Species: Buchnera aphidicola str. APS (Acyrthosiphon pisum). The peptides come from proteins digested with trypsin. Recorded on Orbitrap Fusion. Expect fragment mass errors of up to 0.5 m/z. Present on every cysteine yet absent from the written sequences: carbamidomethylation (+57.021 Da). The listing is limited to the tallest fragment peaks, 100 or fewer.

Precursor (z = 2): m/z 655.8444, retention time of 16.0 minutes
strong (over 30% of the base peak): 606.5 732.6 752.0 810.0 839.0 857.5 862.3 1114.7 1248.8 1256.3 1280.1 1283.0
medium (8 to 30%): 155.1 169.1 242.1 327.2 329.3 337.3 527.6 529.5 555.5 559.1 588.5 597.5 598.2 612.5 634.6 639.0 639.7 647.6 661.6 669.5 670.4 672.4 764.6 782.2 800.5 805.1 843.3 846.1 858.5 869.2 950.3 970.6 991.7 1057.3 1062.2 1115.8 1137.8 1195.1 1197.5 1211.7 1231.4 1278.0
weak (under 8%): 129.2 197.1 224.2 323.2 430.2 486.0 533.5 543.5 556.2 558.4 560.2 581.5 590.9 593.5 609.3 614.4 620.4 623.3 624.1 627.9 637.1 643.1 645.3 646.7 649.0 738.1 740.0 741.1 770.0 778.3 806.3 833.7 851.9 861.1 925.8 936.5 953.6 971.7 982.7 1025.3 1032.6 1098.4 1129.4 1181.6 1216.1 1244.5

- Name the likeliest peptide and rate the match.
  VPGSIGQNQTPGR (near certain)

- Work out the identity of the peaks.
  169.1	a2
197.1	b2
323.2	b4-H2O
329.3	y3
430.2	y4
486.0	y9 2+
529.5	y10 2+
558.4	y5
606.5	y12 2+
672.4	y6
800.5	y7
857.5	y8
858.5	y8 13C
953.6	y9-NH3
970.6	y9
971.7	y9 13C
982.7	b10
1114.7	y11
1115.8	y11 13C
1211.7	y12

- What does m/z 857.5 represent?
  The signal at m/z 857.5 is annotated y8: the last 8 residues (GQNQTPGR), charge 1+.